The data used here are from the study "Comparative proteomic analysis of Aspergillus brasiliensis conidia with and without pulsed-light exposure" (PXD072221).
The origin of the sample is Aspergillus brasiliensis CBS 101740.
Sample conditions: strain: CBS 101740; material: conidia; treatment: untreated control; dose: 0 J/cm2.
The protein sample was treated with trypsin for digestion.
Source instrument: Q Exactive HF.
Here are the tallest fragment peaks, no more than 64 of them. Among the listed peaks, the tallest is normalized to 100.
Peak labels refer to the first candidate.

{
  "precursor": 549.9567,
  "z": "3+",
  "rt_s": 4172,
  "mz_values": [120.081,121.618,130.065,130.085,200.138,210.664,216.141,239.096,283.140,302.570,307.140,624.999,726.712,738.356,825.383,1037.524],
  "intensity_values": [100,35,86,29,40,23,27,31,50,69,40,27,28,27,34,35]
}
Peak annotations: 307.140 is y2 +C[+57.0215]K, 738.356 is y6, 825.383 is y7 +S, 130.085 is y1-NH3, 283.140 is int(PNA), 120.081 is F immonium
Suggested sequence: TNPNAIVLSFANVC[+57.0215]K (prob. 0.60)